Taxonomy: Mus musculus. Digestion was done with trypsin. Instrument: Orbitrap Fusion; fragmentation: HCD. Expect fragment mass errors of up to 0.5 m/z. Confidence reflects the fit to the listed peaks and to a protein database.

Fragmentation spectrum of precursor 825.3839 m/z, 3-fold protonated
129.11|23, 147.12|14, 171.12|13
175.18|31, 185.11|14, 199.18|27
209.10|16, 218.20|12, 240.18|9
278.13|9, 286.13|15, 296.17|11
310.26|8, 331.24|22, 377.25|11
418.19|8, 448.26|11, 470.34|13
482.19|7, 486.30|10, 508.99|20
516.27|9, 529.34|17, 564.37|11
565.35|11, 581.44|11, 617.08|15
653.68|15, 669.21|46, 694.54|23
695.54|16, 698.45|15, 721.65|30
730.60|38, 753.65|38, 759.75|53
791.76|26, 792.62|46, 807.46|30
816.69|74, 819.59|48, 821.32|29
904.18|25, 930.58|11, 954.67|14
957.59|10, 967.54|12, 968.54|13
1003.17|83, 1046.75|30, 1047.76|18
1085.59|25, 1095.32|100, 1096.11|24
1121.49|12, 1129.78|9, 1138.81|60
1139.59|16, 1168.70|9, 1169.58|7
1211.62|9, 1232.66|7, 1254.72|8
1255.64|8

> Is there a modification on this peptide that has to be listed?
No reportable modification.

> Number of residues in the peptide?
The peptide is 25 residues long.

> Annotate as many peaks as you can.
y1 +R 175.18
y11²⁺ 581.44
y14²⁺ +PSP 721.65
y18²⁺ 904.18
y19²⁺ +T 954.67
y20²⁺ +P 1003.17
y20³⁺ 669.21
y21²⁺ +S 1046.75
y22²⁺ +P 1095.32
y22³⁺ 730.60
y23²⁺ +S 1138.81
y23³⁺ 759.75
b2 +TP 199.18
b3 +S 286.13
b5 +PS 470.34
b12²⁺ 565.35
b17²⁺ 807.46
a2 171.12
parent-H2O³⁺ 819.59

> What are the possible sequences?
TPSPSPTCSSSPSPSGRPGPFSSNR (confident, 99%)